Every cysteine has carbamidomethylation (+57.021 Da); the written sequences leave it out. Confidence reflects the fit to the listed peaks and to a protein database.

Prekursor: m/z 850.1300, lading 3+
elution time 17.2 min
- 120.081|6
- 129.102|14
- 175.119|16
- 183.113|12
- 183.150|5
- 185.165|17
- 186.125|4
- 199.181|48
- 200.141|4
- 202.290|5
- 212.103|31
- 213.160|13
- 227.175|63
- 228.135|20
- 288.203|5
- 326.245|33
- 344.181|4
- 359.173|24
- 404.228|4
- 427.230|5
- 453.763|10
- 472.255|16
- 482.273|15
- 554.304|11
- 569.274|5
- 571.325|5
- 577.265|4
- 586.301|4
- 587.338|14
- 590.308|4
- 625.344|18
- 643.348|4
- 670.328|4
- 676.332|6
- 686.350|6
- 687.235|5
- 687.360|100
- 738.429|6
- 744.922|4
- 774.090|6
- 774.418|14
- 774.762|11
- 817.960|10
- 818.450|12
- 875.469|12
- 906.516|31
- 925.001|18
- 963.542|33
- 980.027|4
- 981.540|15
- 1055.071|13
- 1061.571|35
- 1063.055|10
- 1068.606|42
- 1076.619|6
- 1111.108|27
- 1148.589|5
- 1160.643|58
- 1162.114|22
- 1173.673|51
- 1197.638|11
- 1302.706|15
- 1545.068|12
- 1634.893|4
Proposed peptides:
- LNPNFLVDFGKEPLGPALAHELR with an M+1 precursor, probability 90%
Monoisotopic mass: 2546.3645 Da; Matched intensity: 45%; Protein: Methanethiol oxidase (SELENBP1, Q13228); Organism: Homo sapiens; Stretches of unproven order: L1-N2, P3-N4, F9-K11, P16-A17, H20-E21
Peaks accounted for: 175.119 is y1, 288.203 is y2, 554.304 is y4, 625.344 is y5, 738.429 is y6, 906.516 is y8, 453.763 is y8++, 963.542 is y9, 482.273 is y9++, 1076.619 is y10, 1173.673 is y11, 587.338 is y11++, 1302.706 is y12, 1634.893 is y15, 817.960 is y15++, 875.469 is y16++, 925.001 is y17++, 981.540 is y18++, 1055.071 is y19++, 1160.643 is y21++, 774.090 is y21+++, 228.135 is b2, 586.301 is b5, 643.348 is y12-NH3++, 569.274 is b5-NH3, 200.141 is a2, 359.173 is int(PNF), 472.255 is int(PNFL), 571.325 is int(PNFLV), 686.350 is int(PNFLVD), 120.081 is Imm-F, 774.418 is y21+++ 13C

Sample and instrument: Organism(s): Homo sapiens. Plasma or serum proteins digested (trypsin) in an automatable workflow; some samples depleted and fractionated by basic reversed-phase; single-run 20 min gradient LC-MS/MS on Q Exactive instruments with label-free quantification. Proteins were subjected to digestion with trypsin. These are HCD spectra.